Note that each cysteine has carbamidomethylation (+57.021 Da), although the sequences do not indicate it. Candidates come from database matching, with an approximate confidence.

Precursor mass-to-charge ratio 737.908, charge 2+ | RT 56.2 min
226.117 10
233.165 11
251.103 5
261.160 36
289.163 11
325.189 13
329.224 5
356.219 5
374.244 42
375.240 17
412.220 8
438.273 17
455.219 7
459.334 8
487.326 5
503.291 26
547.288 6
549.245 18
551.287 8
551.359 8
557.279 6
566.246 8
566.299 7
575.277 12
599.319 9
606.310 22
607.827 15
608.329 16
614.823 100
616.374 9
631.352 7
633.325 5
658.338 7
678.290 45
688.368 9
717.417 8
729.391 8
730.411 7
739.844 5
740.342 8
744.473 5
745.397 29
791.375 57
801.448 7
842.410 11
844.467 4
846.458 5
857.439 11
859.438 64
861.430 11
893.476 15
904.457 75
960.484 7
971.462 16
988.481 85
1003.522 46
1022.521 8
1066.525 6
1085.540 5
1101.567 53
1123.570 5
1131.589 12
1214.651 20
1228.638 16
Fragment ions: a2 233.165, b2 261.160, internal LLE 356.219, b3 374.244, y3 375.240, a4 459.334, b4 487.326, y4 503.291, y9^2 551.287, y10-NH3^2 599.319, y10^2 607.827, y10^2 iso1 608.329, b5 616.374, y5 631.352, precursor-NH3^2 729.391, b6 730.411, y6 745.397, y7-NH3 842.410, y7 859.438, y8-NH3 971.462, y8 988.481, y9 1101.567, y10 1214.651
Interpretation: LFLLENNQQSIR [99%]
Formula: C65H107N19O20
Explained intensity: 44%
Cleavages seen: 8 of 11
Measured neutral mass: 1473.801 Da
Residues the ladder does not order: L1-F2, S10-R12

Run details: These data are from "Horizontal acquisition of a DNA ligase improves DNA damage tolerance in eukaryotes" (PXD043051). Source species: Adineta vaga. Recorded for this sample: material: whole animal soluble protein extract. The peptides come from proteins digested with trypsin. Run on timsTOF Pro.